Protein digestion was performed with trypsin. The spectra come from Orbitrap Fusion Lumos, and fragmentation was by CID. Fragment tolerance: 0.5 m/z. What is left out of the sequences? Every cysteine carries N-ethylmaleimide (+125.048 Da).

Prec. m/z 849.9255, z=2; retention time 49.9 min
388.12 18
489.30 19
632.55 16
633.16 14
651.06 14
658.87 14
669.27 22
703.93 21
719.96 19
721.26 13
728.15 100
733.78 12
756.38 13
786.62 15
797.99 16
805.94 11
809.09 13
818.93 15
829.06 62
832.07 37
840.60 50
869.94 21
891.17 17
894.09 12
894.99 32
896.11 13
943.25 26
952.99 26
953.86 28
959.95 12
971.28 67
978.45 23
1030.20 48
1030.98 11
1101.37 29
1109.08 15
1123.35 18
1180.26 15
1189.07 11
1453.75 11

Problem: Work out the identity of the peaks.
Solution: 388.12 -> y4, 489.30 -> y5 +T, 728.15 -> y8 +PAA, 829.06 -> y9 +T, 943.25 -> y10 +N, 1030.20 -> y11 +S, 1101.37 -> y12 +A, 669.27 -> b6, 756.38 -> b7 +S, 971.28 -> b9 +NT, 651.06 -> b6-H2O, 840.60 -> prec-H2O^2

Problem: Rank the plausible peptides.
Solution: {"SYIFSASNTPAATAAAR": "confident"}

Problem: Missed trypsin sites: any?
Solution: Zero.

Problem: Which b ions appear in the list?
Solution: b6, b7 and b9.

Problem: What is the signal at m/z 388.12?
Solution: The annotation at m/z 388.12 is y4, which stands for the last 4 residues (AAAR), charge 1+.

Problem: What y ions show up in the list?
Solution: y4, y5, y8, y9, y10, y11 and y12.